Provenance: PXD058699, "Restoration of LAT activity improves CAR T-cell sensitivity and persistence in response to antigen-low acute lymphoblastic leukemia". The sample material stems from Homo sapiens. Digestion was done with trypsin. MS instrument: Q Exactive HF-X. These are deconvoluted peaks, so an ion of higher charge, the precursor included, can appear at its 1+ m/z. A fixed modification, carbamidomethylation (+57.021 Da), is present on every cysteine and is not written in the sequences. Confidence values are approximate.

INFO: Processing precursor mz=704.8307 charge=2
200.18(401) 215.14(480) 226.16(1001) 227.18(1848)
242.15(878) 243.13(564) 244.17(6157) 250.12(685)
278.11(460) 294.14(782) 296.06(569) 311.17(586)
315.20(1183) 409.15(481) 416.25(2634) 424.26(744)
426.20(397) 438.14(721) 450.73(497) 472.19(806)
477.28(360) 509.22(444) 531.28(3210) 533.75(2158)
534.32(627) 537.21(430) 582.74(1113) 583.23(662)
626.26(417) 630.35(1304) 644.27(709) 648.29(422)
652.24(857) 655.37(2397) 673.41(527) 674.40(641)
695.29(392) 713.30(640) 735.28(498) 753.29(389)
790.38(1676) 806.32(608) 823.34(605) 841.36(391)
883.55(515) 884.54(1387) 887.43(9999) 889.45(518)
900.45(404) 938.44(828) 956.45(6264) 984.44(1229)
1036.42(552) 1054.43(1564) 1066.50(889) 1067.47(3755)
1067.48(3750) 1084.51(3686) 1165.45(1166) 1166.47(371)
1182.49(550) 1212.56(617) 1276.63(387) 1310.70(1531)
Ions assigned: 244.17 is y2 | 315.20 is y3 | 416.25 is y4 | 531.28 is y5 | 630.35 is y6 | 790.38 is y7 | 887.43 is y8 | 1054.43 is y9 | 1182.49 is y10 | 648.29 is y11²⁺ | 227.18 is b2 | 226.16 is y2-H2O | 956.45 is y9-H3PO4 | 1036.42 is y9-H2O | 1084.51 is y10-H3PO4 | 582.74 is y10-H2O²⁺ | 583.23 is y10-NH3²⁺ | 424.26 is b4-H3PO4 | 242.15 is int. LQ | 296.06 is int. QS(ph) | 409.15 is int. LQS(ph) | 472.19 is int. PCVD | 644.27 is int. PCVDTA
Peptide: LLQS(ph)PCVDTAPK
Estimated probability: 99%
Modifications: phosphorylation on S4; Elemental formula: C57H98N15O22PS; Calculated monoisotopic mass: 1407.6469 Da; Share of listed intensity explained: 58%; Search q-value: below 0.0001; Protein match: Sodium-coupled neutral amino acid transporter 7 (SLC38A7, Q9NVC3); Residues: 25-36; Observed mass: 1407.647 Da; Residues the ladder does not order: P11-K12